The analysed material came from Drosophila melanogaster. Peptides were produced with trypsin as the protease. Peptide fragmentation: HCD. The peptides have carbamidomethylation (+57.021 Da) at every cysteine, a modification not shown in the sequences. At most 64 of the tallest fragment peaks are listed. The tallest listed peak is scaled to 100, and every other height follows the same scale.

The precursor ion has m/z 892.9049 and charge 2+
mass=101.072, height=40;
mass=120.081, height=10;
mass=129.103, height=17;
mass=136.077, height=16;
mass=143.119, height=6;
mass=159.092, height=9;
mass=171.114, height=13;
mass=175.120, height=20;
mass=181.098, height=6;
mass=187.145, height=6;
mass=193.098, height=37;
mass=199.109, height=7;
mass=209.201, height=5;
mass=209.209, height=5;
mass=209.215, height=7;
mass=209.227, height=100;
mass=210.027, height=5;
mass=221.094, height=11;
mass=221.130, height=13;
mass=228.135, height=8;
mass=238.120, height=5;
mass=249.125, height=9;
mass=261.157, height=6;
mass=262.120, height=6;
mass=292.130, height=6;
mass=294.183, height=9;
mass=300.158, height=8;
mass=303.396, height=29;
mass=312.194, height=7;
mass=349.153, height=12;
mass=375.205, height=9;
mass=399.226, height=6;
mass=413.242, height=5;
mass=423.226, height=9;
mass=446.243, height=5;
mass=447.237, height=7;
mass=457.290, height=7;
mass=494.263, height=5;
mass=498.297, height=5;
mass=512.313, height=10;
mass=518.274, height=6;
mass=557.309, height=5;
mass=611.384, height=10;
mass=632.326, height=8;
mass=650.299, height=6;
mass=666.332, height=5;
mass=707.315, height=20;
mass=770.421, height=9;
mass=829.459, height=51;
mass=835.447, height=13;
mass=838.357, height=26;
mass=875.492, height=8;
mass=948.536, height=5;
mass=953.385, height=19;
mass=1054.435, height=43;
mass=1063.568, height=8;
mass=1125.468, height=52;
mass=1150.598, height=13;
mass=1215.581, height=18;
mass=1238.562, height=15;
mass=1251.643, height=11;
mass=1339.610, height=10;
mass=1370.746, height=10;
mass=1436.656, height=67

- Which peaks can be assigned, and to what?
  {"175.120": "y1", "650.299": "y5", "707.315": "y6", "838.357": "y7", "953.385": "y8", "1054.435": "y9", "1125.468": "y10", "1238.562": "y11", "1339.610": "y12", "1436.656": "y13", "221.094": "b2", "349.153": "b3", "193.098": "a2", "294.183": "int. PTL-H2O", "312.194": "int. PTL", "101.072": "immonium Q", "136.077": "immonium Y"}

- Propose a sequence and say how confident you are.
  {"GYQPTLATDMGSMQER": "confident, 99%"}

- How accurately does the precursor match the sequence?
  Theoretical m/z = 892.9007, thus error = +4.7 ppm.

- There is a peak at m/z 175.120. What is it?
  Identity of m/z 175.120: y1 - the last residue (R), charge 1+.